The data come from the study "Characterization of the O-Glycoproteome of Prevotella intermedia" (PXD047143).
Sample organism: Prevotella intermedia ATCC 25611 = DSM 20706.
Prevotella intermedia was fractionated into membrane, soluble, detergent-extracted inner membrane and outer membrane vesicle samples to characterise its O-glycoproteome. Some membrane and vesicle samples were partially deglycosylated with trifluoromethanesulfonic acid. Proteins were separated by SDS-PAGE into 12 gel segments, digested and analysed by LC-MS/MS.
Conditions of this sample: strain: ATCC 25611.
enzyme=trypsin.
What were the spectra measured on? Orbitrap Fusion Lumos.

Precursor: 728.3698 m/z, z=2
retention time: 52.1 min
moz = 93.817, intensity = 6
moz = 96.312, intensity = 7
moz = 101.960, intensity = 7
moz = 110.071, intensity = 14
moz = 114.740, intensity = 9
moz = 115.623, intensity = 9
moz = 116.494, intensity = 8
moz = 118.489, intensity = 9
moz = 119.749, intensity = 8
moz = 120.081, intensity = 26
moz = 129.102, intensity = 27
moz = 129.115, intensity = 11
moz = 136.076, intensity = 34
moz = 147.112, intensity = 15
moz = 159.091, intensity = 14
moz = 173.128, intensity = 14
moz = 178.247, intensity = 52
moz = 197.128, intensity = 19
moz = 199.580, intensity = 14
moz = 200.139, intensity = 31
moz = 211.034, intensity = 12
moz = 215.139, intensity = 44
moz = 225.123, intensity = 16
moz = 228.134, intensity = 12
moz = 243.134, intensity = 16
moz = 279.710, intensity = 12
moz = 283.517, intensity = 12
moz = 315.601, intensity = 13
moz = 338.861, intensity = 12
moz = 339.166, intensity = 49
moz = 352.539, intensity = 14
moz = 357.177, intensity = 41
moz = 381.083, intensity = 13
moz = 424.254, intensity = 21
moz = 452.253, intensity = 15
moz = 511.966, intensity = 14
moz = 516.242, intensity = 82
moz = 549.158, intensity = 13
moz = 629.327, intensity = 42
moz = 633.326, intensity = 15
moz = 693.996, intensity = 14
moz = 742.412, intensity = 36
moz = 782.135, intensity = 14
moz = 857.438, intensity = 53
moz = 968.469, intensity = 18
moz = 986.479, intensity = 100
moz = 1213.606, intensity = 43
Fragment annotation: 516.24: y4+, 629.33: y5+ +L, 742.41: y6+ +L, 857.44: y7+ +D, 986.48: y8+ +E, 1213.61: y10+ +NI, 243.13: b2+ +EI, 357.18: b3+ +N, 968.47: y8-H2O+, 225.12: b2-H2O+, 339.17: b3-H2O+, 452.25: b4-H2O+, 215.14: a2+, 200.14: int. IN-CO, 228.13: int. IN, 129.12: imm R
First choice: EINIEDLLPRDE
Match confidence: 99%
Other contenders: n/a
Chemical formula: C62H102N16O24 | Monoisotopic mass: 1454.7253 Da | Intensity explained: 56% | Backbone bonds with an ion: 7 of 11 | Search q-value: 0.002 | Precursor neutral mass: 1454.725 Da | Termini: one end was not made by the enzyme | Stretches of unproven order: E1-I2, P9-E12